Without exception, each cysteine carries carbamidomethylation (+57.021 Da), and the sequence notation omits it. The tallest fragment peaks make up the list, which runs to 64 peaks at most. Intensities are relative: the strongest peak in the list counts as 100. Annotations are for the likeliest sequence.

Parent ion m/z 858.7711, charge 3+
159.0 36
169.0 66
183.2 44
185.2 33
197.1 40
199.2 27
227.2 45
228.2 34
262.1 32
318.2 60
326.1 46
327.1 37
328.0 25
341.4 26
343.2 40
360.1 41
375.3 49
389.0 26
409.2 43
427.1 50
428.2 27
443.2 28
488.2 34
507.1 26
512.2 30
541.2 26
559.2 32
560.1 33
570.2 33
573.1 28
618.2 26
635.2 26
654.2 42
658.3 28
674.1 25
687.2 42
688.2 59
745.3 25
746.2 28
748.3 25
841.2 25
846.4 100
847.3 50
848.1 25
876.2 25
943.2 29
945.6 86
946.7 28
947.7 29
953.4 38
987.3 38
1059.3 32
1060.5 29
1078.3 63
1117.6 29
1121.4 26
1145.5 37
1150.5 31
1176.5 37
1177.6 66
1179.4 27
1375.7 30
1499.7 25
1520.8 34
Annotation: 262.1 y2+; 375.3 y3+; 488.2 y4+; 559.2 y5+; 658.3 y6+; 745.3 y7+; 846.4 y8+; 945.6 y9+; 1145.5 y11+; 1177.6 y22++; 318.2 b3+; 1117.6 b10+; 847.3 y8+ iso1; 946.7 y9+ iso1
Ranked matches:
1. GYPLPFDPDDPNTSLVTSVAILDK: 99%
Formula: C117H180N26O39
Monoisotopic mass: 2573.2901 Da
Explained intensity: 28%
Neutral mass: 2573.291 Da
Order taken from the database: G1-Y2, L4-D10, P11-T13, S14-L15, D23-K24

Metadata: Species listed for the study: Homo sapiens and Human coronavirus OC43. Protein cleavage by trypsin. Recorded with HCD fragmentation (instrument: Orbitrap Fusion Lumos). Fragment m/z values are accurate only to about 0.5.